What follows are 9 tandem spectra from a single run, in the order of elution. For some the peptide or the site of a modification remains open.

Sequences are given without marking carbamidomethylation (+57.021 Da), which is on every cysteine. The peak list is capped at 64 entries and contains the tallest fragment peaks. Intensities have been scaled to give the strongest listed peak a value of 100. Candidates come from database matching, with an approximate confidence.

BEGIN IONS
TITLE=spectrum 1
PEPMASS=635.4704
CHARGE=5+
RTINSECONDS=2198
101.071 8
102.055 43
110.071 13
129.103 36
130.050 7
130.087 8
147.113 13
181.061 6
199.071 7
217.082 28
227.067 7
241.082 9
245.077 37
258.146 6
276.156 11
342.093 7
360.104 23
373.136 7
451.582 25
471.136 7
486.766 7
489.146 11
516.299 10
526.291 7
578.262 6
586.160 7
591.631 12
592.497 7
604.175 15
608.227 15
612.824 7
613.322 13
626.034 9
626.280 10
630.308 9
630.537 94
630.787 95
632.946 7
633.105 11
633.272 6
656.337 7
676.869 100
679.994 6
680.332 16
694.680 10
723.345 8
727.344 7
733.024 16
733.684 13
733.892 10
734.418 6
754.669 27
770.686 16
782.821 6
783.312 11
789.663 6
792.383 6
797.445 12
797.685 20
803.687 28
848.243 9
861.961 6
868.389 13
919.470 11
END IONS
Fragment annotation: 147.113 -> y1+, 516.299 -> y9++, 676.869 -> y12++, 451.582 -> y12+++, 797.445 -> y14++, 861.961 -> y15++, 919.470 -> y16++, 613.322 -> y16+++, 656.337 -> y17+++, 694.680 -> y18+++, 733.024 -> y19+++, 245.077 -> b2+, 360.104 -> b3+, 489.146 -> b4+, 604.175 -> b5+, 848.243 -> b7+, 129.103 -> y1-H2O+, 130.087 -> y1-NH3+, 227.067 -> b2-H2O+, 342.093 -> b3-H2O+, 471.136 -> b4-H2O+, 586.160 -> b5-H2O+, 217.082 -> a2+, 373.136 -> DEQ internal, 101.071 -> Q immonium, 102.055 -> E immonium, 110.071 -> H immonium
Candidates:
  DEDEDEDEDDEDEQIPSHPPRRPSHGK	near certain, 99%

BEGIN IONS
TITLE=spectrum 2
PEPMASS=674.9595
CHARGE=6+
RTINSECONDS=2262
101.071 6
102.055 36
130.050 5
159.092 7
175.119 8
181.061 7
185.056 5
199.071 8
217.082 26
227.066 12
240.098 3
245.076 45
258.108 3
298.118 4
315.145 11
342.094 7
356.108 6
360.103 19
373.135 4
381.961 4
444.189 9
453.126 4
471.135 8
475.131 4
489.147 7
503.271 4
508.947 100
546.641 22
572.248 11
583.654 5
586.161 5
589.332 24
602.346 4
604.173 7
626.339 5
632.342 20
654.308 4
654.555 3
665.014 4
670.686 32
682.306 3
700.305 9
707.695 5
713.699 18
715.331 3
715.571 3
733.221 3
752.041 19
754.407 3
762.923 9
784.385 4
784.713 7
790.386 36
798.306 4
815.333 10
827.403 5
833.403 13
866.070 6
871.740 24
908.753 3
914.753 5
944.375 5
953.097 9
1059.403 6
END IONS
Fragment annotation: 175.119 -> y1+, 602.346 -> y10++, 762.923 -> y13++, 508.947 -> y13+++, 546.641 -> y14+++, 589.332 -> y15+++, 632.342 -> y16+++, 670.686 -> y17+++, 713.699 -> y18+++, 752.041 -> y19+++, 790.386 -> y20+++, 833.403 -> y21+++, 871.740 -> y22+++, 914.753 -> y23+++, 953.097 -> y24+++, 315.145 -> b2+, 444.189 -> b3+, 572.248 -> b4+, 700.305 -> b5+, 815.333 -> b6+, 944.375 -> b7+, 1059.403 -> b8+, 754.407 -> y13-NH3++, 298.118 -> b2-NH3+, 798.306 -> b6-NH3+, 217.082 -> DE-CO internal, 227.066 -> DE-H2O internal, 240.098 -> QE-H2O internal, 245.076 -> DE internal, 258.108 -> QE internal, 342.094 -> DED-H2O internal, 360.103 -> DED internal, 373.135 -> QDE internal, 475.131 -> DEDD internal, 489.147 -> DEDE internal, 101.071 -> Q immonium, 102.055 -> E immonium, 159.092 -> W immonium
Candidates:
  WQEQQDEDEDEDEDDEDEQIPSHP[Oxidation]PRRPSHGKR	long shot, 20%
  WQEQQDEDEDEDEDDEDEQIPSHPP[Oxidation]RRPSHGKR	long shot, 20%
  WQEQQDEDEDEDEDDEDEQIPSHPPRRP[Oxidation]SHGKR	long shot, 20%
  WQEQQDEDEDEDEDDEDEQIPSHPPRRPSH[Oxidation]GKR	long shot, 10%

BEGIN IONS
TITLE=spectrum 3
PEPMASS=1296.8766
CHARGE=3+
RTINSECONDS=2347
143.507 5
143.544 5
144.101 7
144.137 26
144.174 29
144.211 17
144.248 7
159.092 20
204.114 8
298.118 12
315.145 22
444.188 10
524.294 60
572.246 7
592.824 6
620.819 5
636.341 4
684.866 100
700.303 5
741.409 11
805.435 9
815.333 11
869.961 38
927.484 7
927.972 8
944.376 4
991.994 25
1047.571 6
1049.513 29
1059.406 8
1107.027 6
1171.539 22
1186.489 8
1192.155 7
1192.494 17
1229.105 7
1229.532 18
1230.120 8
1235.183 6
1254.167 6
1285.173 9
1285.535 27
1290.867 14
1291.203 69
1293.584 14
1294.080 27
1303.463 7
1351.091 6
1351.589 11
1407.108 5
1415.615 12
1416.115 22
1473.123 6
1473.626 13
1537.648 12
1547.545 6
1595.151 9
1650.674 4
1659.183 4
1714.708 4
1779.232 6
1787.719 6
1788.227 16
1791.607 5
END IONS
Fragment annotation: 1047.571 -> y9+, 524.294 -> y9++, 592.824 -> y10++, 636.341 -> y11++, 684.866 -> y12++, 741.409 -> y13++, 805.435 -> y14++, 869.961 -> y15++, 927.484 -> y16++, 991.994 -> y17++, 1049.513 -> y18++, 1107.027 -> y19++, 1171.539 -> y20++, 1293.584 -> y22++, 1351.091 -> y23++, 1415.615 -> y24++, 1473.123 -> y25++, 1537.648 -> y26++, 1595.151 -> y27++, 1659.183 -> y28++, 1787.719 -> y30++, 1192.155 -> y30+++, 315.145 -> b2+, 444.188 -> b3+, 572.246 -> b4+, 700.303 -> b5+, 815.333 -> b6+, 944.376 -> b7+, 1059.406 -> b8+, 1303.463 -> b10+, 1547.545 -> b12+, 1791.607 -> b14+, 1407.108 -> y24-NH3++, 1650.674 -> y28-NH3++, 1714.708 -> y29-NH3++, 1779.232 -> y30-NH3++, 298.118 -> b2-NH3+, 1290.867 -> p-H2O+++, 1291.203 -> p-NH3+++, 159.092 -> W immonium, 1192.494 -> y30+++ isotope, 1294.080 -> y22++ isotope, 1351.589 -> y23++ isotope, 1416.115 -> y24++ isotope, 1473.626 -> y25++ isotope, 1788.227 -> y30++ isotope
Candidates:
  WQEQQDEDEDEDEDDEDEQIPSHPP[Oxidation]RRPSHGK	long shot, 20%
  WQEQQDEDEDEDEDDEDEQIPSHP[Oxidation]PRRPSHGK	long shot, 20%
  WQEQQDEDEDEDEDDEDEQIPSHPPRRP[Oxidation]SHGK	long shot, 20%
  WQEQQDEDEDEDEDDEDEQIPSHPPRRPSH[Oxidation]GK	long shot, 10%

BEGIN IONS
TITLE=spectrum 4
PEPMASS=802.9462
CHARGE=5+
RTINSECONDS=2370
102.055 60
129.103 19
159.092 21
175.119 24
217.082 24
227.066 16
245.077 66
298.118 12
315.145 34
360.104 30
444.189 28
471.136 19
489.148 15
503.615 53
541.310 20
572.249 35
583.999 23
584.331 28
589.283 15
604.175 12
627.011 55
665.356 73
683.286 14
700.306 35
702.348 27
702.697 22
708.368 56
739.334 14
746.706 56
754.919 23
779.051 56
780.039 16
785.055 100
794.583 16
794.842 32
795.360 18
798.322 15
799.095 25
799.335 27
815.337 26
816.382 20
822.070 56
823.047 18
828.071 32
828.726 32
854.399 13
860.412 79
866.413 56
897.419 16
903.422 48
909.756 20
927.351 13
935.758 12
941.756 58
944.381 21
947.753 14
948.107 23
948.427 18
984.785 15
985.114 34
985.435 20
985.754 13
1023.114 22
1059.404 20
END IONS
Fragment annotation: 175.119 -> y1+, 584.331 -> y5+, 754.919 -> y13++, 503.615 -> y13+++, 541.310 -> y14+++, 583.999 -> y15+++, 627.011 -> y16+++, 665.356 -> y17+++, 708.368 -> y18+++, 746.706 -> y19+++, 785.055 -> y20+++, 828.071 -> y21+++, 866.413 -> y22+++, 941.756 -> y24+++, 984.785 -> y25+++, 1023.114 -> y26+++, 315.145 -> b2+, 444.189 -> b3+, 572.249 -> b4+, 700.306 -> b5+, 815.337 -> b6+, 944.381 -> b7+, 1059.404 -> b8+, 298.118 -> b2-NH3+, 683.286 -> b5-NH3+, 927.351 -> b7-NH3+, 799.335 -> p-H2O^5, 217.082 -> DE-CO internal, 227.066 -> ED[Dehydrated] internal, 245.077 -> DE internal, 360.104 -> DED internal, 471.136 -> EDED[Dehydrated] internal, 489.148 -> DEDE internal, 102.055 -> E immonium, 159.092 -> W immonium, 985.114 -> y25+++ isotope
Candidates:
  WQEQQDEDED[Dehydrated]EDEDDEDEQIPSHPPRRPSHGKR	long shot, 10%
  WQEQQDEDEDED[Dehydrated]EDDEDEQIPSHPPRRPSHGKR	long shot, 10%
  WQEQQDEDEDEDED[Dehydrated]DEDEQIPSHPPRRPSHGKR	long shot, 10%
  WQEQQDEDEDEDEDD[Dehydrated]EDEQIPSHPPRRPSHGKR	long shot, 10%

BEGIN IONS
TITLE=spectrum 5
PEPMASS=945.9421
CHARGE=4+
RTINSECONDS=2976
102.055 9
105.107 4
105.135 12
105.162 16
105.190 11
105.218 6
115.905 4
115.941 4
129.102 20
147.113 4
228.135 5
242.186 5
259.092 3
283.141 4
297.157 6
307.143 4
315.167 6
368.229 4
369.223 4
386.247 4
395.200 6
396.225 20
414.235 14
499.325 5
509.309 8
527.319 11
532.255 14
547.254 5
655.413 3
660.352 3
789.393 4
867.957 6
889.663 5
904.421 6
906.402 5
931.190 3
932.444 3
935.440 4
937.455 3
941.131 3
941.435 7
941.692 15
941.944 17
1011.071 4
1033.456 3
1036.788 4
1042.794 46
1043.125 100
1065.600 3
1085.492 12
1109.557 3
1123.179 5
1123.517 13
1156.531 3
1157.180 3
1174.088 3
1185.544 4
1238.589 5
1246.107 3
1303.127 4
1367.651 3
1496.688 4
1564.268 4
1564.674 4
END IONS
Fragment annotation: none
Candidates: not identified

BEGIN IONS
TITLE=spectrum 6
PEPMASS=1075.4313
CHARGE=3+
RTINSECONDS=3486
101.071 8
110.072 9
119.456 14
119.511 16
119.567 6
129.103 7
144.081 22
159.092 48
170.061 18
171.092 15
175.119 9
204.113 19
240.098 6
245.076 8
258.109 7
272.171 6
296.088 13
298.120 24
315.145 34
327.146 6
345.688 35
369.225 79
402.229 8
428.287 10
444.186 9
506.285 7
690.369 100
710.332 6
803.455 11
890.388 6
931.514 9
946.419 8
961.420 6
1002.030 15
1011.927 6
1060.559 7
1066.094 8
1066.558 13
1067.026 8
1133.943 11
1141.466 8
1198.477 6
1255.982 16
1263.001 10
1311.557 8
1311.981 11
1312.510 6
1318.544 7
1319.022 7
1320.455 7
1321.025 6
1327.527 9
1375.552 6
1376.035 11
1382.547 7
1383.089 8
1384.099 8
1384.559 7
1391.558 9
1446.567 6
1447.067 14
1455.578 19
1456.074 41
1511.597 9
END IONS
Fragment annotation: none
Candidates: unassigned

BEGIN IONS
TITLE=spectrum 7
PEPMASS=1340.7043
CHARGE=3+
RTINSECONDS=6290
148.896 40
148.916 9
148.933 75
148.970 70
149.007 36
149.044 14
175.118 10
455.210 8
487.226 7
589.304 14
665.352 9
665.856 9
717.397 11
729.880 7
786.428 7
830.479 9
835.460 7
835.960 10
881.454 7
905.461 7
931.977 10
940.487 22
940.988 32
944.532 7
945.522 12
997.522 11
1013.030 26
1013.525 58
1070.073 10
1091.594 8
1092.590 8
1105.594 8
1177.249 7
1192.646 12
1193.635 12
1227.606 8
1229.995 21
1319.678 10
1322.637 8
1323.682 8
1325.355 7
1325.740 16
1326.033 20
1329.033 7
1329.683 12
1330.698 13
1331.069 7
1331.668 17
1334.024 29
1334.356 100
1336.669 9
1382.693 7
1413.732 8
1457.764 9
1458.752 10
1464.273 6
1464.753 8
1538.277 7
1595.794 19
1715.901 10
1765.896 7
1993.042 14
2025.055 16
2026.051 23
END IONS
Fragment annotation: 175.118 -> y1+, 589.304 -> y5+, 717.397 -> y6+, 830.479 -> y7+, 944.532 -> y8+, 1091.594 -> y9+, 1192.646 -> y10+, 1329.683 -> y11+, 665.352 -> y11++, 1457.764 -> y12+, 835.460 -> y14++, 2025.055 -> y17+, 1013.030 -> y17++, 487.226 -> b4+, 940.487 -> b19++, 1993.042 -> b20+, 931.977 -> b19-NH3++, 1334.024 -> p-NH3+++, 455.210 -> PEEV internal, 665.856 -> y11++ isotope, 835.960 -> y14++ isotope, 940.988 -> b19++ isotope, 1013.525 -> y17++ isotope, 1092.590 -> y9+ isotope, 1334.356 -> p-NH3+++ isotope, 2026.051 -> y17+ isotope
Candidates:
  TNDRPSIGNLAGANSLLNALPEEVIQHTFNLKSQQAR via the M+3 peak	toss-up, 40%
  TNDRPSIGNLAGANSLLNALPEEVIQ[Deamidated]HTFNLKSQQAR via the M+2 peak	long shot, 20%
  TNDRPSIGNLAGANSLLN[Deamidated]ALPEEVIQHTFNLKSQQAR via the M+2 peak	long shot, 10%
  TNDRPSIGN[Deamidated]LAGANSLLNALPEEVIQHTFNLKSQQAR via the M+2 peak	long shot, 10%

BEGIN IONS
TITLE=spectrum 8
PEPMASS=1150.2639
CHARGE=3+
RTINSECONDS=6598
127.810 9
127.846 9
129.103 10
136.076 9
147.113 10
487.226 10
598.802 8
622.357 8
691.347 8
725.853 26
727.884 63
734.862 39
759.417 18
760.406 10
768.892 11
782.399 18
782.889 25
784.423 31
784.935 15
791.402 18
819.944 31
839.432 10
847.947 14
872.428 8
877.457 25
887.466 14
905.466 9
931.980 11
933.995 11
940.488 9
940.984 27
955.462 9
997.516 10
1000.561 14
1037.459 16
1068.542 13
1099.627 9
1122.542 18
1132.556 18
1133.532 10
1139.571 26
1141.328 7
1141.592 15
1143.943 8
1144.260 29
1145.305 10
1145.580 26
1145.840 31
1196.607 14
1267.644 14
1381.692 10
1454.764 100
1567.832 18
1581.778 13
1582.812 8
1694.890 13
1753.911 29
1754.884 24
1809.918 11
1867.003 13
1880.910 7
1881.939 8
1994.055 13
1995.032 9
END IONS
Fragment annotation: 147.113 -> y1+, 622.357 -> y5+, 759.417 -> y6+, 887.466 -> y7+, 1000.561 -> y8+, 1099.627 -> y9+, 1454.764 -> y12+, 727.884 -> y12++, 1567.832 -> y13+, 784.423 -> y13++, 819.944 -> y14++, 1753.911 -> y15+, 877.457 -> y15++, 1867.003 -> y16+, 933.995 -> y16++, 487.226 -> b4+, 955.462 -> b9+, 1068.542 -> b10+, 1139.571 -> b11+, 1196.607 -> b12+, 598.802 -> b12++, 1267.644 -> b13+, 1381.692 -> b14+, 691.347 -> b14++, 734.862 -> b15++, 1581.778 -> b16+, 791.402 -> b16++, 1694.890 -> b17+, 847.947 -> b17++, 1809.918 -> b18+, 905.466 -> b18++, 940.984 -> b19++, 1994.055 -> b20+, 997.516 -> b20++, 129.103 -> y1-H2O+, 1122.542 -> b11-NH3+, 725.853 -> b15-H2O++, 782.399 -> b16-H2O++, 782.889 -> b16-NH3++, 839.432 -> b17-NH3++, 931.980 -> b19-H2O++, 1143.943 -> p-H2O+++, 1144.260 -> p-NH3+++
Candidates:
  TNDRPSIGNLAGANSLLN[Deamidated]ALPEEVIQHTFNLK via the M+1 peak	very likely, 90%

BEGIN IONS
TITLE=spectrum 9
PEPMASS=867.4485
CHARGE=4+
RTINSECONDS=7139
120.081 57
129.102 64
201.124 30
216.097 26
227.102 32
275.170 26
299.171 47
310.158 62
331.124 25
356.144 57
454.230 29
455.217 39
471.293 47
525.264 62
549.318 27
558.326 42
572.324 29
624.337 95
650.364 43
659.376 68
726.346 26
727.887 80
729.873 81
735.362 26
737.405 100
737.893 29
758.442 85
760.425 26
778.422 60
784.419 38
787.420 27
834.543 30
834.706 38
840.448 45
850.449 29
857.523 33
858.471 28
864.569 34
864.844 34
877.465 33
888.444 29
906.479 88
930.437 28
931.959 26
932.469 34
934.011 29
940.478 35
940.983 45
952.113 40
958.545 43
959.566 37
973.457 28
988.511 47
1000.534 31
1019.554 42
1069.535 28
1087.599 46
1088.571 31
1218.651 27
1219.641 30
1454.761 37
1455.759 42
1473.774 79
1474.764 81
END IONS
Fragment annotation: 549.318 -> y4+, 650.364 -> y5+, 778.422 -> y6+, 906.479 -> y7+, 1019.554 -> y8+, 624.337 -> y10++, 1473.774 -> y12+, 216.097 -> b2+, 331.124 -> b3+, 1069.535 -> b10+, 735.362 -> b15++, 940.983 -> b19++, 1455.759 -> y12-H2O+, 877.465 -> y15-H2O++, 934.011 -> y16-H2O++, 726.346 -> b15-H2O++, 931.959 -> b19-H2O++, 932.469 -> b19-NH3++, 988.511 -> b20-H2O++, 299.171 -> LNA internal, 356.144 -> PEE internal, 455.217 -> PEEV internal, 120.081 -> F immonium
Candidates:
  TNDRPSIGN[Deamidated]LAGANSLLNALPEEVIQQTFNLR	long shot, 20%
  TNDR[Deamidated]PSIGNLAGANSLLNALPEEVIQQTFNLR	long shot, 10%

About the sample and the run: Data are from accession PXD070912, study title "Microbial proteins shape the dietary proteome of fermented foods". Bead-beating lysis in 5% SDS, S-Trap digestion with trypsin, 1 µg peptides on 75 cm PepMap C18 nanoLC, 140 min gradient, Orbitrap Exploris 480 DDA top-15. Recorded for this sample: material: tempeh; extract: SDS lysate, S-Trap tryptic peptides. Peptides were generated by digestion with trypsin. Instrument and fragmentation method: Orbitrap Exploris 480, HCD.